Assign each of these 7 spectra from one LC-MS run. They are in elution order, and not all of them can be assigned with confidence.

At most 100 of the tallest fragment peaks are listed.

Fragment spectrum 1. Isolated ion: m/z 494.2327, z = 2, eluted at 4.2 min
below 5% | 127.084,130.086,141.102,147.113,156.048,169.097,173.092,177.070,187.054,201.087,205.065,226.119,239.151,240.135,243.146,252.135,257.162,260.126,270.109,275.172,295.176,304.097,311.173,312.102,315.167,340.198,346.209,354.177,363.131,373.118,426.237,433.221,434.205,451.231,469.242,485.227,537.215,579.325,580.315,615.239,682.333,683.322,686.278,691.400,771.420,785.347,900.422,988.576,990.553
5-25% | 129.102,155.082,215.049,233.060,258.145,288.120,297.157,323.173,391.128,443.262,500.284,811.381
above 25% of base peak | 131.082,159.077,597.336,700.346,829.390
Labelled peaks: 147.11 y1+ +K, 275.17 y2+ +Q, 346.21 y3+ +A, 443.26 y4+ +P, 500.28 y5+ +G, 597.34 y6+ +P, 700.35 y7+ +C, 829.39 y8+ +E, 900.42 y9+ +A, 159.08 b2+ +SA, 288.12 b3+ +E, 391.13 b4+ +C, 129.10 y1-H2O+, 130.09 y1-NH3+, 257.16 y2-H2O+, 258.15 y2-NH3+, 426.24 y4-NH3+, 580.32 y6-NH3+, 683.32 y7-NH3+, 811.38 y8-H2O+, 270.11 b3-H2O+, 373.12 b4-H2O+, 131.08 a2+, 260.13 a3+, 363.13 a4+, 485.23 prec-H2O++, 141.10 int PA-CO, 155.08 int PG, 169.10 int PA, 173.09 int AE-CO, 201.09 int AE, 205.07 int EC-CO, 215.05 int EC-H2O, 226.12 int GPA, 233.06 int EC, 252.14 int PGP, 297.16 int PAQ, 304.10 int AEC, 323.17 int PGPA, 354.18 int GPAQ, 451.23 int PGPAQ
Best match: SAECPGPAQK
Reliability: high
PTMs: none
Share of listed intensity explained: 89%
Cleavages seen: 9 of 9
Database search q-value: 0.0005

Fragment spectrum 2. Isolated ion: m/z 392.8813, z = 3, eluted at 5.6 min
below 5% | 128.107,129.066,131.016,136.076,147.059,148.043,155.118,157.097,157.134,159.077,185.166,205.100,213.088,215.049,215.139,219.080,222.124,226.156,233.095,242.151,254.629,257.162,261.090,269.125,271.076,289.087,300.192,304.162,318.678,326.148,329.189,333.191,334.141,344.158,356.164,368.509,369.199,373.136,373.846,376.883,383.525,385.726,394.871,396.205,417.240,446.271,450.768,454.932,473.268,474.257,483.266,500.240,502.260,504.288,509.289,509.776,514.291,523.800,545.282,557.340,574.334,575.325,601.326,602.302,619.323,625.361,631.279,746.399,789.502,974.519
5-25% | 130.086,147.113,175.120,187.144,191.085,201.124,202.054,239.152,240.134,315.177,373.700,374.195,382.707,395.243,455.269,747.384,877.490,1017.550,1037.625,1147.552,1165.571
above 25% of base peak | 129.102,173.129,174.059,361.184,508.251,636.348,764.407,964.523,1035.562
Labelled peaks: 175.12 y1+ +R, 636.35 y5+, 318.68 y5++, 764.41 y6+ +Q, 382.71 y6++, 619.32 y5-NH3+, 746.40 y6-H2O+, 747.38 y6-NH3+, 373.70 y6-H2O++, 374.20 y6-NH3++, 396.21 b3-NH3+
Best match: KHFQLFSNR
Reliability: fairly high
PTMs: none
Share of listed intensity explained: 18%
Cleavages seen: 3 of 8
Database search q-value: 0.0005

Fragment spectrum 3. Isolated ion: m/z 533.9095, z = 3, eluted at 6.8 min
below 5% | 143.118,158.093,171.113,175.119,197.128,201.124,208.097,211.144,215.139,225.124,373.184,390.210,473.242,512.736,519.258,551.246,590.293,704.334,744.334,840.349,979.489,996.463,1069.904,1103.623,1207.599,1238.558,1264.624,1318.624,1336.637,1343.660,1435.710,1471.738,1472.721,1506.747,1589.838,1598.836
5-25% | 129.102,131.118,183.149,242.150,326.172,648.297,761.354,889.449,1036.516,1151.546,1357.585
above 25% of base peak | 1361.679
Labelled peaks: 175.12 y1+ +R, 840.35 y8+, 1357.59 y12+, 158.09 y1-NH3+, 225.12 b2-H2O+, 215.14 a2+
Best match: EIPEKYGLSDCCSR
Reliability: low

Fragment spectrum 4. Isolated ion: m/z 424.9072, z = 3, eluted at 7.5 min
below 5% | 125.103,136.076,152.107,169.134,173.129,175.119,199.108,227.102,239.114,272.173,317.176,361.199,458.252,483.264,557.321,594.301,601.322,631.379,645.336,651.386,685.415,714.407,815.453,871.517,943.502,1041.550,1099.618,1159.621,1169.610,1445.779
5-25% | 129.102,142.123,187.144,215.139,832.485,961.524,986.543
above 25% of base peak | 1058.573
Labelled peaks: 175.12 y1+ +R, 361.20 y2+ +W, 832.49 y6+, 961.52 y7+ +E, 1058.57 y8+ +P, 1159.62 y9+ +T, 215.14 b2+ +LT, 601.32 y4-NH3+, 714.41 y5-NH3+, 815.45 y6-NH3+, 1041.55 y8-NH3+, 187.14 a2+, 199.11 int TP, 227.10 int PE
Best match: LTPETLTRWR
Reliability: high
PTMs: none
Share of listed intensity explained: 72%
Cleavages seen: 6 of 9
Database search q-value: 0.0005
Probably co-isolated: HTLNQIDSVKVWPR (4+, m/z 423.99): 239.11 b2+, 272.17 y2+, 458.25 y3+, 557.32 y4+, 594.30 b5+, 685.42 y5+, 871.52 y7+, 986.54 y8+

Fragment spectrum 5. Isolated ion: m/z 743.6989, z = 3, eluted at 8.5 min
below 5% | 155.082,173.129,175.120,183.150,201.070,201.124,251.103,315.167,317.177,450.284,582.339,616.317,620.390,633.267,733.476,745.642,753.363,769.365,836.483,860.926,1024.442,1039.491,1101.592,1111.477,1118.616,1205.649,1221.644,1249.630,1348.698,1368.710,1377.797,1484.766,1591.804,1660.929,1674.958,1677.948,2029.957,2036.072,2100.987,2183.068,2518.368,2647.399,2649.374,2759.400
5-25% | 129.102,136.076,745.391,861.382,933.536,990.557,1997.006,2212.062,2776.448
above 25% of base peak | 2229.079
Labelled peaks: 175.12 y1+ +R, 450.28 y3+ +FK, 620.39 y5+ +GL, 733.48 y6+ +L, 836.48 y7+ +C, 933.54 y8+ +P, 990.56 y9+ +G, 1118.62 y10+ +Q, 1205.65 y11+ +S, 1368.71 y12+ +Y, 2029.96 y18+, 2100.99 y19+ +A, 315.17 b3+ +KAD, 633.27 b6+ +SCQ, 861.38 b8+ +LD, 1024.44 b9+ +Y, 1111.48 b10+ +S, 1101.59 y10-NH3+, 2229.08 prec+, 136.08 Imm-Y
Best match: KADSCQLDYSQGPCLGLFKR
Reliability: high
PTMs: none
Share of listed intensity explained: 64%
Cleavages seen: 14 of 19
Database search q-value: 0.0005

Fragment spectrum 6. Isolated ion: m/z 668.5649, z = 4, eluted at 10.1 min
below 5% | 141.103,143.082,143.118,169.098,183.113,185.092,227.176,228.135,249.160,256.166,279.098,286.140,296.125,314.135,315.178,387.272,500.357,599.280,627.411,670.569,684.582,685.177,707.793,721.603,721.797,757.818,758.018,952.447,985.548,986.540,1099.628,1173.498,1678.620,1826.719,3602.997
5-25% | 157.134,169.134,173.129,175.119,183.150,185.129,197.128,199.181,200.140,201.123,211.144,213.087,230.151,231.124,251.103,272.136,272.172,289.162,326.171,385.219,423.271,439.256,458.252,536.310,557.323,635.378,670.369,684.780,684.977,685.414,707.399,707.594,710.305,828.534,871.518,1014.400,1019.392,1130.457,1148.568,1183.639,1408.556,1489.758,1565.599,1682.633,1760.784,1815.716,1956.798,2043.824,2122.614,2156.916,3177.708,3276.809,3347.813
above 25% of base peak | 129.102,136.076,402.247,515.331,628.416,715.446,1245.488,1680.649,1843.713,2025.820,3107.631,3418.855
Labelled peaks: 175.12 y1+ +R, 289.16 y2+ +N, 402.25 y3+ +L, 515.33 y4+ +I, 628.42 y5+ +L, 715.45 y6+ +S, 828.53 y7+ +L, 1680.65 b15+, 1843.71 b16+ +Y, 1956.80 b17+ +L, 2043.82 b18+ +S, 2156.92 b19+ +L, 272.14 y2-NH3+, 385.22 y3-NH3+, 2025.82 b18-H2O+, 1815.72 a16+, 173.13 int LS-CO, 183.11 int LS-H2O, 199.18 int LI-CO, 200.14 int LN-CO, 201.12 int LS, 227.18 int LI, 228.14 int LN, 230.15 int TK, 251.10 int DY-CO, 279.10 int DY, 296.13 int PES-H2O, 314.14 int PES, 599.28 int PESER, 136.08 Imm-Y
Best match: CCTKPESERMPCAEDYLSLILNR
Reliability: fairly high
PTMs: none
Share of listed intensity explained: 52%
Cleavages seen: 8 of 22
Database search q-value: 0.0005

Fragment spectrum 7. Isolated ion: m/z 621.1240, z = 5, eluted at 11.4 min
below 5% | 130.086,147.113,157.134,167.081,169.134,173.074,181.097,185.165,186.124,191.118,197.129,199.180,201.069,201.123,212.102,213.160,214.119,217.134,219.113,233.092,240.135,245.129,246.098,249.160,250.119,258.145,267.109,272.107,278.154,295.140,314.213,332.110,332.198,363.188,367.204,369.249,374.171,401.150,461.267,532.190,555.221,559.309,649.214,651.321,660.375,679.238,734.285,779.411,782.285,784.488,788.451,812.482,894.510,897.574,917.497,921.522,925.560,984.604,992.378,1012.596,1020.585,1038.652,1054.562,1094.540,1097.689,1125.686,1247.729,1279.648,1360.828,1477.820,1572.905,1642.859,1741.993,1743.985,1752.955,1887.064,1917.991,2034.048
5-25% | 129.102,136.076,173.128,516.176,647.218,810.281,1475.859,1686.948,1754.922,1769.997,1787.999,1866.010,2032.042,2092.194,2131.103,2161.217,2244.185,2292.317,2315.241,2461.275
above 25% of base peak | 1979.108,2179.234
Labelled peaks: 147.11 y1+ +K, 363.19 y3+ +SE, 559.31 y5+ +PV, 788.45 y7+ +KT, 917.50 y8+ +E, 1054.56 y9+ +H, 1752.96 y15+, 1866.01 y16+ +L, 1979.11 y17+ +I, 660.38 y17+++, 2092.19 y18+ +L, 2179.23 y19+ +S, 2292.32 y20+ +L, 332.11 b3+ +MPC, 532.19 b5+ +AE, 647.22 b6+ +D, 810.28 b7+ +Y, 129.10 y1-H2O+, 130.09 y1-NH3+, 258.15 y2-H2O+, 2161.22 y19-H2O+, 992.38 b9-H2O+, 782.29 a7+, 169.13 int PV-CO, 173.07 int PC-CO, 173.13 int LS-CO, 185.17 int VL-CO, 197.13 int PV, 201.07 int PC, 201.12 int LS, 213.16 int VL, 267.11 int HE, 272.11 int PCA, 401.15 int PCAE, 516.18 int PCAED, 679.24 int PCAEDY, 136.08 Imm-Y
Best match: MPCAEDYLSLILNRLCVLHEKTPVSEK
Reliability: high
PTMs: none
Share of listed intensity explained: 61%
Cleavages seen: 15 of 26
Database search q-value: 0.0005

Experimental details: Proteolysis: trypsin. Instrument = Q Exactive.